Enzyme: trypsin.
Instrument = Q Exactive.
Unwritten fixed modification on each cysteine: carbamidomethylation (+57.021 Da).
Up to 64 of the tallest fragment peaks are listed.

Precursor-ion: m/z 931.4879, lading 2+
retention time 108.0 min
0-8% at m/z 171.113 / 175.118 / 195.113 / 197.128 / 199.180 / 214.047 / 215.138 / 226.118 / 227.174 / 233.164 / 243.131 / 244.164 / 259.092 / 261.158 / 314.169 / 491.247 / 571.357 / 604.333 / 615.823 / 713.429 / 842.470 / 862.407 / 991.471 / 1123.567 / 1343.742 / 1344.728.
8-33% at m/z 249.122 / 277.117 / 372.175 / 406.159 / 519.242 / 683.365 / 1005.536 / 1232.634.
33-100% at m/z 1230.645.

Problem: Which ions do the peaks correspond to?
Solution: 175.118 [y1], 571.357 [y5], 713.429 [y7], 842.470 [y8], 1005.536 [y9], 1230.645 [y11], 615.823 [y11 2+], 1343.742 [y12], 277.117 [b2], 406.159 [b3], 519.242 [b4], 249.122 [a2], 491.247 [a4], 197.128 [int PV], 199.180 [int LL-CO], 215.138 [int EL-CO], 226.118 [int PQ], 227.174 [int LL], 243.131 [int EL], 259.092 [int EE], 372.175 [int EEL]

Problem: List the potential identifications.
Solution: FEELLPQYEAAPVVTR, very strong

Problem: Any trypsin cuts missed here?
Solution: No missed sites.

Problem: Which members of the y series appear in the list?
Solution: y1, y5, y7, y8, y9, y11 and y12.

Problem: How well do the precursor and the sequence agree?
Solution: -0.5 ppm, based on a calculated m/z of 931.4884.